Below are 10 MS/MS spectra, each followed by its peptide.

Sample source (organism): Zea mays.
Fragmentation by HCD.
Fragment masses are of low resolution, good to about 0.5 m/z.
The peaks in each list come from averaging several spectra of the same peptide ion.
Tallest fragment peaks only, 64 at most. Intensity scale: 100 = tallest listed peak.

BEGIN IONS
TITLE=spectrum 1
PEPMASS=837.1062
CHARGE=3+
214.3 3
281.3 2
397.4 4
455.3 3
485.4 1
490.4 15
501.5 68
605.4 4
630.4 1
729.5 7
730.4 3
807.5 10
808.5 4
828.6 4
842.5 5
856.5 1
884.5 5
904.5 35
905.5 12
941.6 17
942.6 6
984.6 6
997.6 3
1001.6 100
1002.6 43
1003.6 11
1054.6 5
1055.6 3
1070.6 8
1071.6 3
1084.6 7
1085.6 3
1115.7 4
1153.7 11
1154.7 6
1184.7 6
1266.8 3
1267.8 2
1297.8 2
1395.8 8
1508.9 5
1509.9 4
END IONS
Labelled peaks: 490.4 -> y4, 605.4 -> y5 +D, 807.5 -> y7 +AM, 904.5 -> y8 +P, 1001.6 -> y9 +P, 501.5 -> y9++, 842.5 -> y15++, 941.6 -> b9, 1153.7 -> b11 +PD, 1266.8 -> b12 +L, 1395.8 -> b13 +E, 1508.9 -> b14 +L, 984.6 -> y9-NH3, 397.4 -> a4, 905.5 -> y8 M+1, 942.6 -> b9 M+1, 1002.6 -> y9 M+1, 1154.7 -> b11 M+1, 1267.8 -> b12 M+1, 1509.9 -> b14 M+1
First choice: IVLVSGKEDPDLELPPAMDALMR
ID confidence: 0.90
Modifications: none
Backbone bonds with an ion: 10 of 22

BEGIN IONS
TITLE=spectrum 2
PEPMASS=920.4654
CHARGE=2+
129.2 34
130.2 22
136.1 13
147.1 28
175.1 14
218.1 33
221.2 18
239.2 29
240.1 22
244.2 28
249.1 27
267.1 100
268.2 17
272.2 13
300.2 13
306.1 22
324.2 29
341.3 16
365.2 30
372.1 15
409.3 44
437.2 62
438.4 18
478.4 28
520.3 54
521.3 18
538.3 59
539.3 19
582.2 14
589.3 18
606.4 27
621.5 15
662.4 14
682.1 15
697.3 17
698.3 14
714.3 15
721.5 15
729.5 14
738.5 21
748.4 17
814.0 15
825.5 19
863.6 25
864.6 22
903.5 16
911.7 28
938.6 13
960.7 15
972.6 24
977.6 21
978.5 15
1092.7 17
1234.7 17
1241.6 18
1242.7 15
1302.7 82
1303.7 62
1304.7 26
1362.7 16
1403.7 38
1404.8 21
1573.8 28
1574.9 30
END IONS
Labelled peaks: 147.1 -> y1 +K, 218.1 -> y2 +A, 365.2 -> y3 +F, 478.4 -> y4 +L, 606.4 -> y5 +Q, 721.5 -> y6 +D, 977.6 -> y8 +QQ, 1092.7 -> y9 +D, 1302.7 -> y11 +PL, 1403.7 -> y12 +T, 1573.8 -> y14 +GI, 267.1 -> b2 +HE, 324.2 -> b3 +G, 437.2 -> b4 +I, 538.3 -> b5 +T, 748.4 -> b7 +PL, 1234.7 -> b11, 1362.7 -> b12 +Q, 682.1 -> b12++, 738.5 -> b13++ +L, 129.2 -> y1-H2O, 589.3 -> y5-NH3, 249.1 -> b2-H2O, 306.1 -> b3-H2O, 520.3 -> b5-H2O, 239.2 -> a2, 409.3 -> a4, 911.7 -> prec-H2O++, 438.4 -> b4 M+1, 521.3 -> b5-H2O M+1, 539.3 -> b5 M+1, 978.5 -> y8 M+1, 1303.7 -> y11 M+1, 1404.8 -> y12 M+1, 1574.9 -> y14 M+1
First choice: HEGITPLDQQDQLFAK
ID confidence: 0.99
Modifications: none
Backbone bonds with an ion: 12 of 15

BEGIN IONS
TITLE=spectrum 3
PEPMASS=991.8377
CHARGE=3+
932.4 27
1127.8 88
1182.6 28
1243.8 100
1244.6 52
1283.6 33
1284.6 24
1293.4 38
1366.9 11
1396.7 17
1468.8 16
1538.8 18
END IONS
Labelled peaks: 932.4 -> y8, 1182.6 -> y10 +HL, 1283.6 -> y11 +T, 1396.7 -> y12 +L, 1538.8 -> y14 +AA, 1127.8 -> y21++, 1243.8 -> y23++ +TM, 1293.4 -> y24++ +V, 1366.9 -> y25++ +F, 1284.6 -> y11 M+1
First choice: GLAFVTMGSEEEALAALTHLNSTILNDR
ID confidence: 0.90
Modifications: none
Backbone bonds with an ion: 9 of 27

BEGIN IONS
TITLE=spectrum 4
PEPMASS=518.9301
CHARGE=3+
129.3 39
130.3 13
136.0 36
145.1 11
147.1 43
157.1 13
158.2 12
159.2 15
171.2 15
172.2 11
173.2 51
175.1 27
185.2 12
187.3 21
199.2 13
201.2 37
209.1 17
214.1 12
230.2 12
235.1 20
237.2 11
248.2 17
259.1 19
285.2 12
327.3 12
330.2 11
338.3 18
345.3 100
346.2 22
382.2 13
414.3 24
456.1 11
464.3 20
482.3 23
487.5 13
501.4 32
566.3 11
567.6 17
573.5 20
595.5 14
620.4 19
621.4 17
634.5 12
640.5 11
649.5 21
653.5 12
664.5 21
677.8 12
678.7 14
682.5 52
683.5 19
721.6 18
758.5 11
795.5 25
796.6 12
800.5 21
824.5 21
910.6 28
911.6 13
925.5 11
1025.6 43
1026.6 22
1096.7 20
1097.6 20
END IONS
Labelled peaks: 147.1 -> y1 +K, 248.2 -> y2 +T, 482.3 -> y4 +HP, 595.5 -> y5 +L, 682.5 -> y6 +S, 795.5 -> y7 +L, 910.6 -> y8 +D, 456.1 -> y8++, 1025.6 -> y9 +D, 1096.7 -> y10 +A, 634.5 -> y12++ +GN, 721.6 -> y14++ +SS, 201.2 -> b2 +IS, 464.3 -> y4-H2O, 173.2 -> a2, 230.2 -> y2-H2O or b5++, 327.3 -> y3-H2O or b4-H2O, 345.3 -> y3 or b4, 683.5 -> y6 M+1, 796.6 -> y7 M+1, 911.6 -> y8 M+1, 1026.6 -> y9 M+1
First choice: ISSGNADDLSLHPTK
ID confidence: 0.99
Modifications: none
Backbone bonds with an ion: 12 of 14

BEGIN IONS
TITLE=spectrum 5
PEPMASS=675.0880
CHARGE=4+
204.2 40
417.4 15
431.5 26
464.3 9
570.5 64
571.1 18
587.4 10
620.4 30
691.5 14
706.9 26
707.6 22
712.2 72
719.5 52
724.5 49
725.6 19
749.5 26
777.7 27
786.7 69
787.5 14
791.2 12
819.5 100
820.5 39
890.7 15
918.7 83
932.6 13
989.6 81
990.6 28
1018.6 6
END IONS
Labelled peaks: 204.2 -> y2 +GK, 691.5 -> y7, 819.5 -> y9 +AG, 918.7 -> y10 +V, 989.6 -> y11 +A, 749.5 -> y22+++, 724.5 -> b7, 431.5 -> b8++ +H, 786.7 -> b14++, 570.5 -> b15+++ +H, 890.7 -> b16++ +A, 620.4 -> y13-H2O++, 777.7 -> b14-H2O++, 725.6 -> b7 M+1, 820.5 -> y9 M+1, 990.6 -> y11 M+1
First choice: KPNLVTAHSLESYMHAVAGEVGSDGK
ID confidence: 0.90
Modifications: none
Backbone bonds with an ion: 9 of 25

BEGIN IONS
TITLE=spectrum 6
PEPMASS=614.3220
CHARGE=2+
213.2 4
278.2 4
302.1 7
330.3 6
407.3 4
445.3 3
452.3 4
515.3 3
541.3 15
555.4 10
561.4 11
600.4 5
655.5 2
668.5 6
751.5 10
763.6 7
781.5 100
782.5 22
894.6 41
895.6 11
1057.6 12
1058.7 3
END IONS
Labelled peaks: 561.4 -> y6, 781.5 -> y8 +YG, 894.6 -> y9 +L, 1057.6 -> y10 +Y, 330.3 -> y4-H2O, 600.4 -> y7-H2O, 782.5 -> y8 M+1, 895.6 -> y9 M+1, 1058.7 -> y10 M+1
First choice: GLYLYGNVGSGK
ID confidence: 0.90
Modifications: none
Backbone bonds with an ion: 4 of 11

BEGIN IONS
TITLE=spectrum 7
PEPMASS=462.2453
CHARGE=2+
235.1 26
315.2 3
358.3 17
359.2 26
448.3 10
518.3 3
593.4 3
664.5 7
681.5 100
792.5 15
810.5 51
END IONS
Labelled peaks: 681.5 -> y6, 810.5 -> y7 +E, 358.3 -> y3-H2O, 359.2 -> y3-NH3, 593.4 -> y5-NH3, 664.5 -> y6-NH3, 792.5 -> y7-H2O
First choice: IEAYAQTK
ID confidence: 0.90
Modifications: none
Backbone bonds with an ion: 2 of 7

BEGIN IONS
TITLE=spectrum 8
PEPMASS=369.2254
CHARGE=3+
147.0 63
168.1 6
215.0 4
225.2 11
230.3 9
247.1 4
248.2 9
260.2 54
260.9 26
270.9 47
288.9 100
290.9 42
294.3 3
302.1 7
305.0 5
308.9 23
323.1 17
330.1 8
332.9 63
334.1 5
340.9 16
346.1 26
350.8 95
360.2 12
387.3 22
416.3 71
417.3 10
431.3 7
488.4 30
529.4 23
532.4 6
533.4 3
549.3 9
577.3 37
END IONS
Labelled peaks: 147.0 -> y1 +K, 260.2 -> y2 +L, 416.3 -> y4 +GV, 529.4 -> y5 +L, 577.3 -> b5, 346.1 -> b6++ +L, 387.3 -> b3-H2O, 248.2 -> a2, 417.3 -> y4 M+1
First choice: KFETALGVLK
ID confidence: 0.99
Modifications: none
Backbone bonds with an ion: 4 of 9

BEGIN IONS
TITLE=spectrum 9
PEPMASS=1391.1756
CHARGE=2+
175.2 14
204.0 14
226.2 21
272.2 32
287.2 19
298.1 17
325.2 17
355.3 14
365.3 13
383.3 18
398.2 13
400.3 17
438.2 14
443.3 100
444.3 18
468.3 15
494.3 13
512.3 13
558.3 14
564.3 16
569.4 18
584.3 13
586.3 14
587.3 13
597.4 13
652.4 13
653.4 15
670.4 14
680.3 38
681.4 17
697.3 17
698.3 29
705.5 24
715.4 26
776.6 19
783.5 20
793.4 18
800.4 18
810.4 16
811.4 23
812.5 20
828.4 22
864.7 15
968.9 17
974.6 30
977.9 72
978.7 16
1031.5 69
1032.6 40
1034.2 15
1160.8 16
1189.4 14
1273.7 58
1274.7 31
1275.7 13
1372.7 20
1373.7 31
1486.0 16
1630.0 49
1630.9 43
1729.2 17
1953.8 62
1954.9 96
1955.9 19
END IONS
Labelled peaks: 175.2 -> y1 +R, 272.2 -> y2 +P, 443.3 -> y4 +GN, 558.3 -> y5 +D, 705.5 -> y6 +F, 776.6 -> y7 +A, 974.6 -> y9 +PT, 1031.5 -> y10 +G, 1273.7 -> y12 +NQ, 1372.7 -> y13 +V, 1486.0 -> y14 +L, 1630.0 -> y16 +GS, 1953.8 -> y19 +PQV, 977.9 -> y19++, 1034.2 -> y20++ +I, 287.2 -> b3 +GND, 400.3 -> b4 +L, 586.3 -> b6 +EG, 715.4 -> b7 +E, 828.4 -> b8 +I, 383.3 -> b4-NH3, 512.3 -> b5-NH3, 569.4 -> b6-NH3, 697.3 -> b7-H2O, 698.3 -> b7-NH3, 810.4 -> b8-H2O, 811.4 -> b8-NH3, 800.4 -> a8, 444.3 -> y4 M+1, 1032.6 -> y10 M+1, 1274.7 -> y12 M+1, 1630.9 -> y16 M+1
First choice: GNDLEGEIPQVGSLVNQGPTAFDGNPR
ID confidence: 0.99
Modifications: none
Backbone bonds with an ion: 17 of 26

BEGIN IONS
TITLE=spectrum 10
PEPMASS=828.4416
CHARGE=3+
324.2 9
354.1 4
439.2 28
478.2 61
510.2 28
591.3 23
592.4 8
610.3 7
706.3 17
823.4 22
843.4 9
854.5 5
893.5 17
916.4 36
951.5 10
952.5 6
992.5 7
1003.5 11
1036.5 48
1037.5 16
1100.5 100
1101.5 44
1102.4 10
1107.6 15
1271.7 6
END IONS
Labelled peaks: 478.2 -> y4, 591.3 -> y5 +L, 706.3 -> y6 +D, 916.4 -> y8 +PL, 1003.5 -> y9 +S, 1100.5 -> y10 +P, 893.5 -> b9, 992.5 -> b10 +V, 1107.6 -> b11 +D, 592.4 -> y5 M+1, 1101.5 -> y10 M+1
First choice: GVQPLLDAVVDYLPSPLDLPSM(+15.99)K
ID confidence: 0.90
Modifications: oxidation on M22
Backbone bonds with an ion: 9 of 22